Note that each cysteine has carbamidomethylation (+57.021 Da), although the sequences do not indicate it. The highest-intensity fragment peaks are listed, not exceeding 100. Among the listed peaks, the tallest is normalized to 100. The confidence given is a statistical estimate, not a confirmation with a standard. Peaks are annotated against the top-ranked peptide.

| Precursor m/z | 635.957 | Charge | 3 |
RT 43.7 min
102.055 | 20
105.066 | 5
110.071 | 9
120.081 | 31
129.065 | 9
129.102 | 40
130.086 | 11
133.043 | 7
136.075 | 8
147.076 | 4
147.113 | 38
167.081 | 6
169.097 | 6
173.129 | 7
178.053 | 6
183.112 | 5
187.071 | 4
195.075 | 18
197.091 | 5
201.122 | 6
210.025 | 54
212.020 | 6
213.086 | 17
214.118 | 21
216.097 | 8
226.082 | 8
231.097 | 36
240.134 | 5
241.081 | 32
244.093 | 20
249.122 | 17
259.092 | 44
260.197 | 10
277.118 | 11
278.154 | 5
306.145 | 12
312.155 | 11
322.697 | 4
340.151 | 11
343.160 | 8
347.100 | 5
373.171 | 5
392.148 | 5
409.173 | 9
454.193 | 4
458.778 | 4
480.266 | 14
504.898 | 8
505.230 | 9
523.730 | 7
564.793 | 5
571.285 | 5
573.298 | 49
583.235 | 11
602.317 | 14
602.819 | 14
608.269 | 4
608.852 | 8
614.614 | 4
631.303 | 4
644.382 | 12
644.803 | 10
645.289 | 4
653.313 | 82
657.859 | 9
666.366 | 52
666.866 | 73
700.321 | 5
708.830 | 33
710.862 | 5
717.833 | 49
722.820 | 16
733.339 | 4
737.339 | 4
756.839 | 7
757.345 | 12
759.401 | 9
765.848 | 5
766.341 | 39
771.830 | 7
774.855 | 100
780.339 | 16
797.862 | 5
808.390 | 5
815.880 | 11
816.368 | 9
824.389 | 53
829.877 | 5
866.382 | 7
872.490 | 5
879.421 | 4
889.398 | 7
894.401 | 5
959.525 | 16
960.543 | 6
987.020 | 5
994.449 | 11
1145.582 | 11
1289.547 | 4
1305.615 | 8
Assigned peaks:
| m/z | ion |
|---|---|
| 147.113 | y1 |
| 260.197 | y2 |
| 644.382 | y5 |
| 322.697 | y5^2 |
| 872.490 | y7 |
| 959.525 | y8 |
| 480.266 | y8^2 |
| 1145.582 | y10 |
| 573.298 | y10^2 |
| 1305.615 | y11 |
| 653.313 | y11^2 |
| 717.833 | y12^2 |
| 774.855 | y13^2 |
| 824.389 | y14^2 |
| 259.092 | b2 |
| 129.102 | y1-H2O |
| 130.086 | y1-NH3 |
| 644.803 | y11-NH3^2 |
| 708.830 | y12-H2O^2 |
| 765.848 | y13-H2O^2 |
| 766.341 | y13-NH3^2 |
| 815.880 | y14-NH3^2 |
| 241.081 | b2-H2O |
| 340.151 | b3-H2O |
| 454.193 | b4-H2O |
| 583.235 | b5-H2O |
| 102.055 | a1 |
| 231.097 | a2 |
| 173.129 | internal SI-CO |
| 183.112 | internal SI-H2O |
| 187.071 | internal GE |
| 201.122 | internal SI |
| 214.118 | internal VN |
| 216.097 | internal NE-CO |
| 226.082 | internal NE-H2O |
| 244.093 | internal NE |
| 343.160 | internal EVN |
| 347.100 | internal ECG |
| 133.043 | immonium C(cam) |
Best match: EEVNECGESIDRNNLK
Match probability: 0.99
Also possible: none
Formula: C75H124N24O32S
Intensity explained: 57%
Cleavages seen: 10 of 15
Species: Homo sapiens
Residues whose order the peaks leave open: G7-E8, I10-D11, R12-N14
Likely interfering peptide: FEDATVQSDMK/2 at m/z 635.79, with b2 277.118, y2 278.154, y5 608.269, y7 808.390, y8 879.421, y9 994.449

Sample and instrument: The specimen is from Homo sapiens. Experimental condition: material: brain; extract: sarkosyl-insoluble fraction; clinical group: Parkinson's disease; method: label-free LC-MS/MS, Q Exactive Plus. The digest was prepared with trypsin. Which fragmentation method? HCD.